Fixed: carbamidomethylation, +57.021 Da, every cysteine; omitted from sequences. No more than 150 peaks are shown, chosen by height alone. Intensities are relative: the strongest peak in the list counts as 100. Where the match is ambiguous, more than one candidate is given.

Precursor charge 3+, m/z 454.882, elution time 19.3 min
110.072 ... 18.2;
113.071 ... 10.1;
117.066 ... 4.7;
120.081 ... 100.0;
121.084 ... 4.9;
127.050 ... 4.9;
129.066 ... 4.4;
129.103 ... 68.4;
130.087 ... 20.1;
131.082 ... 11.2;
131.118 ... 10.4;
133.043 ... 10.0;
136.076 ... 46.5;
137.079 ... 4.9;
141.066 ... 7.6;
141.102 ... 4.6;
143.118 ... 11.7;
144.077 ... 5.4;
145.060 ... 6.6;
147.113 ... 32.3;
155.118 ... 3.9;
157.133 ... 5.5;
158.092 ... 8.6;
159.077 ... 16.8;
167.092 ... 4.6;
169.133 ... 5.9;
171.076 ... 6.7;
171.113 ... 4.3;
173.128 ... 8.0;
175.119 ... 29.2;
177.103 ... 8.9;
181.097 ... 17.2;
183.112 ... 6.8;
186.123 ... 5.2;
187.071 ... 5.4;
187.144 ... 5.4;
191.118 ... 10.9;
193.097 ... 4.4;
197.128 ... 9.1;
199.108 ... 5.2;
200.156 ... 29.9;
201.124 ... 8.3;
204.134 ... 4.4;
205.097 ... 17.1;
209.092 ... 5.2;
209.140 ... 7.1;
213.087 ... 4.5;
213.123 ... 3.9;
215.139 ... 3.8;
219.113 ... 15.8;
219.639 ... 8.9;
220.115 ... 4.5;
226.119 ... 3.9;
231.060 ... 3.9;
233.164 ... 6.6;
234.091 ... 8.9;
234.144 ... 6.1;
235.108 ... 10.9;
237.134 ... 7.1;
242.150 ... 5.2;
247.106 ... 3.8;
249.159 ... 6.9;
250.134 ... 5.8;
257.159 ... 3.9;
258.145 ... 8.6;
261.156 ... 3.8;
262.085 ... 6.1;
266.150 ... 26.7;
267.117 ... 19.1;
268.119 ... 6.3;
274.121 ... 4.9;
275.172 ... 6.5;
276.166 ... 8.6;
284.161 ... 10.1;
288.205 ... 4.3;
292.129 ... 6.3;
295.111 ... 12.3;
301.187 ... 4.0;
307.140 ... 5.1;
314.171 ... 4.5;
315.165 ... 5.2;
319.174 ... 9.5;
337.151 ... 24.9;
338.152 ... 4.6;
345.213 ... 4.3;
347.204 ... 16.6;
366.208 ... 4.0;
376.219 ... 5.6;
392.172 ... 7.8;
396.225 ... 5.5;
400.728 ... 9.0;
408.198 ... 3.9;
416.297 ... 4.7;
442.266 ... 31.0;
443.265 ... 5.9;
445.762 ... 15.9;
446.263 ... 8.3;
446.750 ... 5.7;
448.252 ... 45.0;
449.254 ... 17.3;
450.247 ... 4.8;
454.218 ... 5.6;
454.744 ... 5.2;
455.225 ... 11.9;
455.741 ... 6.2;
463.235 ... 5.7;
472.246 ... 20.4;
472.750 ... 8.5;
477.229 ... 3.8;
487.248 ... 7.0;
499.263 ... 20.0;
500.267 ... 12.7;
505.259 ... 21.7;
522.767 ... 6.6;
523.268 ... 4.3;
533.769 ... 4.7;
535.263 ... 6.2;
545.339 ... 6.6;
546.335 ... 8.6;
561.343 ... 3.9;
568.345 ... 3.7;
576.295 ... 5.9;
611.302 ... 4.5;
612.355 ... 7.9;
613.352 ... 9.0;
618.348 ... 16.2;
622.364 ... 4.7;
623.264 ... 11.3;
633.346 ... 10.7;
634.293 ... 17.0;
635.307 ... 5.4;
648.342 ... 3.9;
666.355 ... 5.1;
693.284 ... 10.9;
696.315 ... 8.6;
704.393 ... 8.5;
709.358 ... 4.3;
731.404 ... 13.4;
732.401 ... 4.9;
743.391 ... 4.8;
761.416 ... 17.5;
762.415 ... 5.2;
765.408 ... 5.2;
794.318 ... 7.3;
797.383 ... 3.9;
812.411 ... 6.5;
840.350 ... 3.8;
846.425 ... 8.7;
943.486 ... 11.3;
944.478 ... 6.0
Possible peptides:
#1 GTCTPDGEELRK - 90%
PTMs: only the fixed ones
Formula: C54H91N17O22S
Calculated monoisotopic mass: 1361.6245 Da
Explained intensity: 17%
Bond coverage: 8 of 11
From protein: Chemosensory protein CSP9 mRNA (GEV33_003106, A0A0C5DMM7)
Species: Tenebrio molitor
Measured neutral mass: 1361.624 Da
Order not fixed by the main ion series: G1-T2, G7-E8, L10-R11
Peak identities: 147.11 (y1); 416.30 (y3); 545.34 (y4); 731.40 (y6); 366.21 (y6++); 846.43 (y7); 943.49 (y8); 472.25 (y8++); 522.77 (y9++); 159.08 (b2); 129.10 (y1-H2O); 130.09 (y1-NH3); 463.24 (y8-H2O++); 141.07 (b2-H2O); 131.08 (a2); 133.04 (C(cam) immonium); 472.75 (y8++ M+1); 523.27 (y9++ M+1); 732.40 (y6 M+1)

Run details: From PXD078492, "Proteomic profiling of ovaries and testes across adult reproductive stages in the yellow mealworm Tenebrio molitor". In terms of species, the sample is from Tenebrio molitor. Conditions of this sample: material: ovary; time: 1 days post-eclosion. Digested with trypsin. Data were collected with HCD fragmentation on Q Exactive HF.